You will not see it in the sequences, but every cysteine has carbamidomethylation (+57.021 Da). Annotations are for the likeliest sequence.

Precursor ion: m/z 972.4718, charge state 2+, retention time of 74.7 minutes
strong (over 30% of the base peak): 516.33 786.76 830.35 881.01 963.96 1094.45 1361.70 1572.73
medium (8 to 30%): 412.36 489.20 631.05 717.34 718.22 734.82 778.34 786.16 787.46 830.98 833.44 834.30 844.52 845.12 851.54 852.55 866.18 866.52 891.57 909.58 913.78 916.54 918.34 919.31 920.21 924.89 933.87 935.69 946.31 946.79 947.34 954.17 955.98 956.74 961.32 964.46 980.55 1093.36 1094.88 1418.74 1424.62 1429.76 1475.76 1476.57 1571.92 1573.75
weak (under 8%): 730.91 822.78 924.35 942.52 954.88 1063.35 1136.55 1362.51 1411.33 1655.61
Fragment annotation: [(786.76, "y15²⁺"), (963.96, "precursor-H2O²⁺"), (516.33, "y4"), (830.35, "y16²⁺"), (946.31, "y8"), (1093.36, "y9"), (1571.92, "y15"), (851.54, "b10"), (980.55, "b11-H2O"), (717.34, "y6"), (833.44, "b10-H2O")]
Interpretation: IATSPGGPGLFTQSNPEDR
Confidence in the match: strong
Not ruled out: none
Matched intensity: 30% | Bonds covered: 6 of 18 | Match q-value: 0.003 | Observed mass: 1942.929 Da | Termini: one end was not made by the enzyme | Stretches of unproven order: I1-T3, P5-L10, T12-Q13, S14-N15, P16-R19

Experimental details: The sample was prepared from Prymnesium parvum. The sample: strain: 12B1; material: lyophilized cell pellet; extract: tryptic peptides (urea/SDS lysate). The digest was prepared with trypsin. The measurements used Orbitrap Fusion as the mass spectrometer and CID for fragmentation. Fragment tolerance: 0.5 m/z.